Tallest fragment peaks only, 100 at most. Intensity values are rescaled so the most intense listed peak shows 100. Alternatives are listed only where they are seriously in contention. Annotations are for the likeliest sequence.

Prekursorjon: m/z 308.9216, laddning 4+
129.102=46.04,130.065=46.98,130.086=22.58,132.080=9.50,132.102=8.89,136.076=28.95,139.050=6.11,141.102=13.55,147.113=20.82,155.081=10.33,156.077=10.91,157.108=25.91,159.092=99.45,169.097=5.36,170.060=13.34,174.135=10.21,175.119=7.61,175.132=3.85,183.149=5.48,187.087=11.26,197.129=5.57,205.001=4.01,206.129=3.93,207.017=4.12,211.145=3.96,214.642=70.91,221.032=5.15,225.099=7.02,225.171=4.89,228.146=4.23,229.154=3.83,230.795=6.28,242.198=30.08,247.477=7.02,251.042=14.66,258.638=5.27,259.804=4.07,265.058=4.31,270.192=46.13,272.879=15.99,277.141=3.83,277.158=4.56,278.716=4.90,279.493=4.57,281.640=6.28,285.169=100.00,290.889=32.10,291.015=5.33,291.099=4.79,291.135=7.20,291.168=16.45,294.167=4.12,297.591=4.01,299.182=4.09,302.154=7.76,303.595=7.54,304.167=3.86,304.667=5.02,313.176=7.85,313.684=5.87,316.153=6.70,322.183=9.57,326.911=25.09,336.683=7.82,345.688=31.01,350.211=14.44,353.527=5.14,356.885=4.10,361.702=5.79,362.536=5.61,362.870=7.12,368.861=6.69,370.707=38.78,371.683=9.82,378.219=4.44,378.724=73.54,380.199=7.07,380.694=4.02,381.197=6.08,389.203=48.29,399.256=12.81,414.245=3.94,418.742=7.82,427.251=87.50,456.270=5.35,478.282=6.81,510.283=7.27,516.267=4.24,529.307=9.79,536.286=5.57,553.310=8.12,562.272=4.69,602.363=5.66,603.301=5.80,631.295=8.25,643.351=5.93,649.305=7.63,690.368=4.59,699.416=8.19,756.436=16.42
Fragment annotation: y(1) 147.113; y(4) 553.310; y(4)^2 277.158; y(5) 690.368; y(5)^2 345.688; y(5)^3 230.795; y(6)^2 389.203; y(6)^3 259.804; b(2) 270.192; b(3) 456.270; b(6)^3 279.493; y(1)-H2O 129.102; y(1)-NH3 130.086; y(4)-NH3 536.286; y(5)-H2O^2 336.683; y(6)-H2O^2 380.199; y(6)-NH3^2 380.694; a(2) 242.198; precursor-NH3^4 304.667; int(SHR) 381.197; Imm-Y 136.076; Imm-W 159.092
Top candidate: RLWSHRSYK, 0.99
Chemical formula: C56H85N19O13
Error: -0.1 ppm
Intensity explained: 31%
Bond coverage: 6 of 8
From protein: Stearoyl-CoA desaturase (SCD, O00767)
Order taken from the database: R1-L2, S7-Y8

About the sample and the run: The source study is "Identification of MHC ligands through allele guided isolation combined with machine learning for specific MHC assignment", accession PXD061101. Derived from Homo sapiens. Recorded for this sample: strain: LP-1; material: cell line MHC class I immunopeptides; extract: 50% acetonitrile C18 elution. Peptides analyzed as is, no protease digest. The fragmentation method was HCD, and the measurements were made on Q Exactive.